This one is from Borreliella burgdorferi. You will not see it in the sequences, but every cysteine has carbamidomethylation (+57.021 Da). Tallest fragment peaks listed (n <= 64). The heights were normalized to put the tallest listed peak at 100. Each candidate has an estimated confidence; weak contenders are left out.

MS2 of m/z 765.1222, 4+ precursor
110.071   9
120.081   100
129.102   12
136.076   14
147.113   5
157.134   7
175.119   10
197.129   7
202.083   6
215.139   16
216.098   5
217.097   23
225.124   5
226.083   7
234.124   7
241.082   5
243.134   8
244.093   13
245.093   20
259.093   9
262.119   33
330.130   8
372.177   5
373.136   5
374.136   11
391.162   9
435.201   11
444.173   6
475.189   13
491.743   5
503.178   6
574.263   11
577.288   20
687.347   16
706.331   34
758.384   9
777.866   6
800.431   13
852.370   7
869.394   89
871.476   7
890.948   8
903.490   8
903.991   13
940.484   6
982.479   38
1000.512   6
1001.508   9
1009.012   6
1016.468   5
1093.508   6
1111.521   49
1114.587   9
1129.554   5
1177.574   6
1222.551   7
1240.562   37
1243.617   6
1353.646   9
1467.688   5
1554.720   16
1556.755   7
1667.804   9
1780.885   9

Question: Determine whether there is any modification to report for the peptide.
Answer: Nope.

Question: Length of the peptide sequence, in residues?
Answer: Residues: 25.

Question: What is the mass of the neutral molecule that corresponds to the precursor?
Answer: (m/z − 1.00728) × 4 = 3056.460 Da.

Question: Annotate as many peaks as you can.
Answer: 120.08 is immonium F; 869.39 is y6+; 1111.52 is y8+; 982.48 is y7+; 1240.56 is y9+; 706.33 is y5+; 262.12 is b2+; 577.29 is y4+; 245.09 is b2-NH3+; 215.14 is internal LE-CO; 1554.72 is y12+; 136.08 is immonium Y; 244.09 is internal NE; 475.19 is internal SSYH; 435.20 is y6++; 374.14 is b3-NH3+; 175.12 is y1+; 259.09 is internal EE; 1667.80 is y13+; 1353.65 is y10+; 110.07 is immonium H; 391.16 is b3+; 1780.89 is y14+; 243.13 is internal LE; 890.95 is y14++; 330.13 is internal EEA; 852.37 is y6-NH3+; 1222.55 is y9-H2O+; 234.12 is a2+; 226.08 is internal NE-H2O; 777.87 is y12++; 940.48 is y15++; 1093.51 is y8-H2O+; 1177.57 is y19++; 202.08 is internal SN; 444.17 is internal NEEA; 1009.01 is y16++; 503.18 is b4-NH3+; 372.18 is internal LEE; 373.14 is internal NEE; 225.12 is internal LE-H2O; 1467.69 is y11+; 216.10 is internal NE-CO; 241.08 is internal EE-H2O; 491.74 is y7++

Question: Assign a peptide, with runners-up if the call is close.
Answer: FNEEAISSYHVIISNLEEIYENCKR (99%)

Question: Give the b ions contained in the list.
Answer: b2 and b3.